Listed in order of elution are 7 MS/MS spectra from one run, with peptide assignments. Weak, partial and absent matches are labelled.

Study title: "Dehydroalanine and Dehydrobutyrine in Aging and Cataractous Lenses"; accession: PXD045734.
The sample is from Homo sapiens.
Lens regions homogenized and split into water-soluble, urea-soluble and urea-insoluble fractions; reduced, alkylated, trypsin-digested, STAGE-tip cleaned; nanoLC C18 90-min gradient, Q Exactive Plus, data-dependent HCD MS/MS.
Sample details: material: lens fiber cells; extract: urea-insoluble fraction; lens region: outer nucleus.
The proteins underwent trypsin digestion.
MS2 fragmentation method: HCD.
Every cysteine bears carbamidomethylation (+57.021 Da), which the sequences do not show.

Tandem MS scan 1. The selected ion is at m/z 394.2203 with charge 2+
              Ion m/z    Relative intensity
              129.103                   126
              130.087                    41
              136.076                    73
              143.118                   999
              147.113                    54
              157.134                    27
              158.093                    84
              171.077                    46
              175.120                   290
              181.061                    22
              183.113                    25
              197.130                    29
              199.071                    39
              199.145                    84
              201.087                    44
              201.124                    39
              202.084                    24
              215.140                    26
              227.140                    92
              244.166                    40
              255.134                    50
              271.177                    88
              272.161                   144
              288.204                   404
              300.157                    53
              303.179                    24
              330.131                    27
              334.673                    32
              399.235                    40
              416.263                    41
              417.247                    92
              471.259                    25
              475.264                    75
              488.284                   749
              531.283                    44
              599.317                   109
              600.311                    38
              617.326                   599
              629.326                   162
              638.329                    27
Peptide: AVEAELR
Reliability: fairly confident
Monoisotopic mass: 786.4236 Da | Precursor error: +3.1 ppm | Bond coverage: 5 of 6 | Measured neutral mass: 786.426 Da
Ion assignments: 175.120 = y1 +R; 288.204 = y2 +L; 417.247 = y3 +E; 488.284 = y4 +A; 617.326 = y5 +E; 300.157 = b3 +AVE; 158.093 = y1-NH3; 271.177 = y2-NH3; 399.235 = y3-H2O; 471.259 = y4-NH3; 599.317 = y5-H2O; 143.118 = a2; 272.161 = a3; 201.087 = int EA; 330.131 = int EAE

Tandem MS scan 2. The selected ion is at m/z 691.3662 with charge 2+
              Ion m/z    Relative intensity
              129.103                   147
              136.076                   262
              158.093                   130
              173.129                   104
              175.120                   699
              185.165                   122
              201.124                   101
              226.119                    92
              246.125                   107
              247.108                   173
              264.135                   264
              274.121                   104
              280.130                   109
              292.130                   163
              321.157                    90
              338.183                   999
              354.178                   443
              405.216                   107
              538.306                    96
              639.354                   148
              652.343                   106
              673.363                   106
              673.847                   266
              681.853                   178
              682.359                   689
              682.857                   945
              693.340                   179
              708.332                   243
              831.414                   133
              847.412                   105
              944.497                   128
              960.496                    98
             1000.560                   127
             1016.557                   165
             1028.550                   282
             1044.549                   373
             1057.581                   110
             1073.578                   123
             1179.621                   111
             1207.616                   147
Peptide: QYLLRP(+15.99)QEYR
Reliability: leaning
Measured neutral mass: 1380.718 Da
Ion assignments: 175.120 = y1 +R; 338.183 = y2 +Y; 708.332 = y5 +P(+15.99)QE; 292.130 = b2 +QY; 405.216 = b3 +L; 1044.549 = b8; 1207.616 = b9 +Y; 158.093 = y1-NH3; 321.157 = y2-NH3; 847.412 = y6-NH3; 960.496 = y7-NH3; 1073.578 = y8-NH3; 274.121 = b2-H2O; 264.135 = a2; 1016.557 = a8; 1179.621 = a9; 682.359 = p-H2O++; 682.857 = p-NH3++; 136.076 = imm(Y)

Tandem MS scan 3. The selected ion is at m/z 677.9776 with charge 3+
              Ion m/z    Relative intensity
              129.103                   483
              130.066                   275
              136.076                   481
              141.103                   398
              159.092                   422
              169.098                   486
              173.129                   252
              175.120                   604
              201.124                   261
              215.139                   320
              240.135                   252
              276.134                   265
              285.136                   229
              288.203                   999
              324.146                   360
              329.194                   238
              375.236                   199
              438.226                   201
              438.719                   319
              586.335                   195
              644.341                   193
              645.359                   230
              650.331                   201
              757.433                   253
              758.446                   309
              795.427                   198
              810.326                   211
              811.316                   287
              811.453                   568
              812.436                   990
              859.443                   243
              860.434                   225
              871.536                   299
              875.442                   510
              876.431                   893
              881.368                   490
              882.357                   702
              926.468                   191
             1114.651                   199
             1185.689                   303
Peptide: no confident match
Measured neutral mass: 2030.911 Da

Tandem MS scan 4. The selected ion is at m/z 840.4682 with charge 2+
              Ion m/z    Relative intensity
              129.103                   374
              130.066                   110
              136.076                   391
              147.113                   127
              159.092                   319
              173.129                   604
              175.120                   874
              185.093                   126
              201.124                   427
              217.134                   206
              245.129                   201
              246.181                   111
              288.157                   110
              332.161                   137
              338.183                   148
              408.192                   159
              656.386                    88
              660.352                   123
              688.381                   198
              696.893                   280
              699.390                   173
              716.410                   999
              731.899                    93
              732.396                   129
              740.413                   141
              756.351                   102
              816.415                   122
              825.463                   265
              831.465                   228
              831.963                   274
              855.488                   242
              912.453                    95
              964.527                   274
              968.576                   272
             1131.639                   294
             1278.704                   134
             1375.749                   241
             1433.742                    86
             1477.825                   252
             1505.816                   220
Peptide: SLSPFYLRPPSFLR
Reliability: fairly confident
Monoisotopic mass: 1678.9195 Da | Precursor error: +1.4 ppm | Bond coverage: 4 of 13 | Measured neutral mass: 1678.922 Da
Ion assignments: 175.120 = y1 +R; 716.410 = y6; 696.893 = y11++; 740.413 = y12++ +S; 201.124 = b2 +SL; 288.157 = b3 +S; 964.527 = b8; 1505.816 = b13; 699.390 = y6-NH3; 855.488 = y7-NH3; 968.576 = y8-NH3; 1131.639 = y9-NH3; 1278.704 = y10-NH3; 1375.749 = y11-NH3; 688.381 = y11-NH3++; 731.899 = y12-NH3++; 173.129 = a2; 1477.825 = a13; 831.465 = p-H2O++; 831.963 = p-NH3++; 185.093 = int SP; 217.134 = int PF-CO; 245.129 = int PF; 332.161 = int SPF; 408.192 = int PFY; 136.076 = imm(Y); 732.396 = y12-NH3++ iso1

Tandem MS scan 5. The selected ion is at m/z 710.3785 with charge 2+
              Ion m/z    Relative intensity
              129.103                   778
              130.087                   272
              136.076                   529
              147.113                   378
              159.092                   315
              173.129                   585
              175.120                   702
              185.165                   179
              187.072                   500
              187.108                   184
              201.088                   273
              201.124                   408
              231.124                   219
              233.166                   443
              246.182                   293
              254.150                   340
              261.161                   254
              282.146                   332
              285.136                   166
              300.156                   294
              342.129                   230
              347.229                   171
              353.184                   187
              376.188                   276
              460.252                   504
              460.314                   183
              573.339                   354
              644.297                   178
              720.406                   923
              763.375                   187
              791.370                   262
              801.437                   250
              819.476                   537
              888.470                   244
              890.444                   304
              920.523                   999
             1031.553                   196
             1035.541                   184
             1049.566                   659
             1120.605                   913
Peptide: EGIAQ(+0.98)TVFLGLN(+0.98)R
Reliability: confident
Monoisotopic mass: 1418.7405 Da | Precursor error: +1.3 ppm | Bond coverage: 9 of 12 | Measured neutral mass: 1418.742 Da
Ion assignments: 175.120 = y1 +R; 460.252 = y4 +GLN(+0.98); 573.339 = y5 +L; 720.406 = y6 +F; 819.476 = y7 +V; 920.523 = y8 +T; 1049.566 = y9 +Q(+0.98); 1120.605 = y10 +A; 187.072 = b2 +EG; 300.156 = b3 +I; 1031.553 = y9-H2O; 282.146 = b3-H2O; 353.184 = b4-H2O; 173.129 = int TV-CO; 201.088 = int AQ(+0.98); 201.124 = int TV; 233.166 = int FL-CO; 261.161 = int FL

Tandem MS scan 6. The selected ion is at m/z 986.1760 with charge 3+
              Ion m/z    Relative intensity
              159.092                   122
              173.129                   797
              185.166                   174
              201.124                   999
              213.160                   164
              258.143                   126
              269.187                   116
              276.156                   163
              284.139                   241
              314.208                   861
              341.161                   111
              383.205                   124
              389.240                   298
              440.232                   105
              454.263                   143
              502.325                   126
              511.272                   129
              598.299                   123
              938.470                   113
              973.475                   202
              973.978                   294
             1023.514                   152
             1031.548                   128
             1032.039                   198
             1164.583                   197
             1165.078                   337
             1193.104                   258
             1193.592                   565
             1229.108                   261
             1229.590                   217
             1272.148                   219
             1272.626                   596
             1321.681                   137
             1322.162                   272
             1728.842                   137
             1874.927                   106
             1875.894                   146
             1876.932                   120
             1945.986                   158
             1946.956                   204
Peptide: SIIVSAGPWVAFEQSN(+0.98)FRGEMFILEK
Reliability: tentative
Not ruled out: SIIVSAGPWVAFEQ(+0.98)SNFRGEMFILEK (tentative)
Measured neutral mass: 2955.506 Da
Ion assignments under the best match: 276.156 = y2 +EK; 389.240 = y3 +L; 502.325 = y4 +I; 1728.842 = y14; 1875.894 = y15 +F; 938.470 = y15++; 1946.956 = y16 +A; 973.978 = y16++; 1023.514 = y17++ +V; 1165.078 = y19++ +PW; 1193.592 = y20++ +G; 1229.108 = y21++ +A; 1272.626 = y22++ +S; 1322.162 = y23++ +V; 201.124 = b2 +SI; 314.208 = b3 +I; 258.143 = y2-H2O; 173.129 = a2; 185.166 = int IV-CO; 213.160 = int IV; 284.139 = int PW; 341.161 = int GPW; 440.232 = int GPWV; 159.092 = imm(W)

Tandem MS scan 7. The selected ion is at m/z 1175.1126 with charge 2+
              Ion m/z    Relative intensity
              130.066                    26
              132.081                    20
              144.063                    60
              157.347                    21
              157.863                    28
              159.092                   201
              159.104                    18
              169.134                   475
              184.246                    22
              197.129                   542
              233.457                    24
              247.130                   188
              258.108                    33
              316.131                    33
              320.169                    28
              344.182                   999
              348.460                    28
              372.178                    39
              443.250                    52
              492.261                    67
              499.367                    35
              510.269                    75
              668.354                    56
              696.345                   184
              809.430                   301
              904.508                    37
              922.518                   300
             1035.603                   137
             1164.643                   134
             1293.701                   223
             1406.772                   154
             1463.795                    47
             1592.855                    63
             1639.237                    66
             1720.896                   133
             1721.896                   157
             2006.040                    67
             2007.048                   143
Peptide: SIHTAWLILEELGQEWVPVE
Reliability: confident
Monoisotopic mass: 2348.2052 Da | Precursor error: +2.3 ppm | Bond coverage: 12 of 19 | Measured neutral mass: 2348.211 Da
Ion assignments: 247.130 = y2 +VE; 344.182 = y3 +P; 443.250 = y4 +V; 510.269 = b5; 696.345 = b6 +W; 809.430 = b7 +L; 922.518 = b8 +I; 1035.603 = b9 +L; 1164.643 = b10 +E; 1406.772 = b12 +EL; 1463.795 = b13 +G; 1720.896 = b15 +QE; 2006.040 = b17 +WV; 320.169 = b3-H2O; 492.261 = b5-H2O; 904.508 = b8-H2O; 668.354 = a6; 169.134 = int VP-CO; 197.129 = int VP; 258.108 = int QE; 316.131 = int EW; 372.178 = int LEE; 159.092 = imm(W); 1721.896 = b15 iso1; 2007.048 = b17 iso1